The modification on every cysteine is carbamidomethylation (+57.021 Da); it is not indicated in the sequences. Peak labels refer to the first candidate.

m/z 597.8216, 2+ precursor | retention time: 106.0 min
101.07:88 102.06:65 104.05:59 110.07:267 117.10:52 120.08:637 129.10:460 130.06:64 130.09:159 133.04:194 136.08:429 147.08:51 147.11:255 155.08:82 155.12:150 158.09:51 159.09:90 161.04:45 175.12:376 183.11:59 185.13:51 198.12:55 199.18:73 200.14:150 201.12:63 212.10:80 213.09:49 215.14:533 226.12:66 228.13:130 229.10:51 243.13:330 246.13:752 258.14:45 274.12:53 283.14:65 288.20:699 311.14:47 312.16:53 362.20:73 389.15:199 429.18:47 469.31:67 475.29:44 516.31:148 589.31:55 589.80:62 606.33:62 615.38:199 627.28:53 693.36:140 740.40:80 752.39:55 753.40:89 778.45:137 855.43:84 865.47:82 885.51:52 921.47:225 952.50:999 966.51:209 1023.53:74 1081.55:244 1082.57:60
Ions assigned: 175.12: y1, 288.20: y2, 516.31: y4, 615.38: y5, 778.45: y6, 865.47: y7, 952.50: y8, 1081.55: y9, 243.13: b2, 158.09: y1-NH3, 312.16: b3-H2O, 215.14: a2, 589.31: precursor-NH3 2+, 102.06: Imm-E, 136.08: Imm-Y
Rank 1: IESSYVIDLR
Probability correct: 99%
Mods: none
Intensity explained: 42%
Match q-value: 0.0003
Protein: Cleavage and polyadenylation specificity factor subunit (SHCRBa_014_A20_F_120, A0A059PZC9)
Position in protein: 234-243
Neutral mass: 1193.629 Da

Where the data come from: The sample was digested using trypsin. The peptides were measured on Q Exactive.